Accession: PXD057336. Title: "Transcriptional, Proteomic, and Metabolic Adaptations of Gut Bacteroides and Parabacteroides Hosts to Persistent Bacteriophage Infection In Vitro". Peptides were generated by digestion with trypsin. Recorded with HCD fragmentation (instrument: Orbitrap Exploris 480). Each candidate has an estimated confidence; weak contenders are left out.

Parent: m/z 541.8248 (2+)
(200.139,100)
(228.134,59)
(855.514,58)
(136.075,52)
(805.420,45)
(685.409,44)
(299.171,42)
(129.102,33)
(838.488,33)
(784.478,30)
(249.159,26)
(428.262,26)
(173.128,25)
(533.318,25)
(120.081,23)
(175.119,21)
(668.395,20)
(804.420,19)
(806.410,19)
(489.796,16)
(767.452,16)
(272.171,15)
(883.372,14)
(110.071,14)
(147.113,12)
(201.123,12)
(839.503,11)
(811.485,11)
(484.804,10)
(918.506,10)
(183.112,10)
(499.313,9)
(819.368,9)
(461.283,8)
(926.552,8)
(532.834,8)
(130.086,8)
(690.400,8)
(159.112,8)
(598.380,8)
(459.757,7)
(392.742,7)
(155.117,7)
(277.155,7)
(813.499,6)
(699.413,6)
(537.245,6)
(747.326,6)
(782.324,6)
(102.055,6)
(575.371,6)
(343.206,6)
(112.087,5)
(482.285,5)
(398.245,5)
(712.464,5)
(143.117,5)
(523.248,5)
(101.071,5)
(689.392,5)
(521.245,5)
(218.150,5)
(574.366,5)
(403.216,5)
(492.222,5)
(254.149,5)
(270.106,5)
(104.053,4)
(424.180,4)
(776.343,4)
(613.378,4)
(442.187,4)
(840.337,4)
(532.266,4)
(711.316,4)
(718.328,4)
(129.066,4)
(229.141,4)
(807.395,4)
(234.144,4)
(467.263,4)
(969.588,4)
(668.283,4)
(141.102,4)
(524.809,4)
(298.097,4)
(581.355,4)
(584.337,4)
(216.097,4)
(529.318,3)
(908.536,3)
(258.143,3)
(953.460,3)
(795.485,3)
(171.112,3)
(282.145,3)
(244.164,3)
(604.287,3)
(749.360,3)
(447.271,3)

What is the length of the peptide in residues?
Its length is 10 residues.

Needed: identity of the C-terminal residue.
Arginine (R).

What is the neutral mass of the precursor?
Take the m/z, subtract 1.00728, multiply what remains by 2, and you get 1081.635 Da.

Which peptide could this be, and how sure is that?
NIAVSVARPR 0.99

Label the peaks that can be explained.
| m/z | ion |
|---|---|
| 200.139 | a2 |
| 228.134 | b2 |
| 855.514 | y8 |
| 685.409 | y6 |
| 299.171 | b3 |
| 838.488 | y8-NH3 |
| 784.478 | y7 |
| 428.262 | y8++ |
| 533.318 | precursor-NH3++ |
| 175.119 | y1 |
| 767.452 | y7-NH3 |
| 272.171 | y2 |
| 811.485 | b8 |
| 484.804 | y9++ |
| 499.313 | y4 |
| 598.380 | y5 |
| 392.742 | y7++ |
| 343.206 | y6++ |
| 112.087 | imm. R-NH3 |
| 482.285 | y4-NH3 |
| 143.117 | internal AV-CO |
| 467.263 | b5-H2O |
| 581.355 | y5-NH3 |
| 584.337 | b6 |
| 908.536 | b9 |
| 258.143 | internal AVS |
| 171.112 | internal AV |
| 282.145 | b3-NH3 |
Likely interfering peptide: SITNMGGTM[Oxidation]R (2+, m/z 542.25): b2 201.123, y5 537.245, y6 668.283, y7 782.324, y8 883.372